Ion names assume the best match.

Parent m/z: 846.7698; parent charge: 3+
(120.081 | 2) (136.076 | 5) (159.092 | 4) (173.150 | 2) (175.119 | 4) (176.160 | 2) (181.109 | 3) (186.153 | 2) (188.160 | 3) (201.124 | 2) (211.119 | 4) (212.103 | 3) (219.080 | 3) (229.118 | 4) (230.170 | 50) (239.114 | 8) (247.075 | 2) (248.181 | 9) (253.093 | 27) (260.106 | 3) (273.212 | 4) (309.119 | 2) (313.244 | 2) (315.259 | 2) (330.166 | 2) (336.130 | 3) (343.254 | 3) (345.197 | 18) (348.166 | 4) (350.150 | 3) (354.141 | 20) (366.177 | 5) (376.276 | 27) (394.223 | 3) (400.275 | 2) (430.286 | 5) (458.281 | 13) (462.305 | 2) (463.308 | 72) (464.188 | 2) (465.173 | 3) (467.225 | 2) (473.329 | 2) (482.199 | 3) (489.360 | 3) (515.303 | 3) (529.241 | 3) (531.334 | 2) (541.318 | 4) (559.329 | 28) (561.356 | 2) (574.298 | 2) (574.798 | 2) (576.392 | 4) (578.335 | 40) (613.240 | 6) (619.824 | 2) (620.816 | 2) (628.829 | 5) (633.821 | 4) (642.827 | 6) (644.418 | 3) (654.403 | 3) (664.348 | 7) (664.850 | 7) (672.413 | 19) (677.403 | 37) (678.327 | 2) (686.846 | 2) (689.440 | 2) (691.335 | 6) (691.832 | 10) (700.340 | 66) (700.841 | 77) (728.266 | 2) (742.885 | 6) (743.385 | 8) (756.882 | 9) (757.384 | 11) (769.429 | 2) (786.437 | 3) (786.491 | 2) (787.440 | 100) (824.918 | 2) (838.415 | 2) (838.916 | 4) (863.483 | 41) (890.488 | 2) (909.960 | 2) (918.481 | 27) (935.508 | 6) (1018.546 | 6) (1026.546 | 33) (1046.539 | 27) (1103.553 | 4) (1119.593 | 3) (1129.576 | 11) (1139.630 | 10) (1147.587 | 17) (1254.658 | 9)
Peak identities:
  376.276 y1
  463.308 y2
  578.335 y3
  677.403 y4
  863.483 y5
  1026.546 y6
  1139.630 y7
  1254.658 y8
  345.197 b1
  458.281 b2
  559.329 b3
  672.413 b4
  787.440 b5
  918.481 b6
  1046.539 b7
  1147.587 b8
  642.827 b9^2
  700.340 b10^2
  756.882 b11^2
  838.415 b12^2
  541.318 b3-18
  654.403 b4-18
  769.429 b5-18
  1129.576 b8-18
  633.821 b9-18^2
  691.335 b10-18^2
  691.832 b10-17^2
  430.286 a2
  531.334 a3
  644.418 a4
  890.488 a6
  1018.546 a7
  1119.593 a8
  201.124 internal ID-28
  211.119 internal TH-28
  219.080 internal DM-28
  229.118 internal ID
  239.114 internal TH
  247.075 internal DM
  253.093 internal HD
  260.106 internal MQ
  330.166 internal TID
  336.130 internal THD-18
  350.150 internal YW
  354.141 internal THD
  366.177 internal HDI
  467.225 internal THDI
  482.199 internal QTHD
  529.241 internal HDIY
  136.076 immonium Y
  159.092 immonium W
  230.170 cleaved tag
  700.841 b10^2 isotope
  757.384 b11^2 isotope
  838.916 b12^2 isotope
Best hit: [TMT6plex]-DLTIDMQTHDIYWVDSK[TMT6plex] (99%)
Modifications: a TMT 6/10/11-plex tag on the N-terminus and a TMT 6/10/11-plex tag on K17
Calculated monoisotopic mass: 2537.2878 Da
Error: -0.1 ppm
Matched intensity: 86%
Source protein: Megalin, isoform A (mgl, A8JTM7)
Protein positions: 2362-2378
Organism: Drosophila melanogaster
Measured neutral mass: 2537.288 Da

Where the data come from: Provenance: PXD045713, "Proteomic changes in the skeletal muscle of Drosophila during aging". organism=Drosophila melanogaster. Enzyme used for proteolysis: trypsin. Spectra from Orbitrap Fusion, fragmentation method HCD.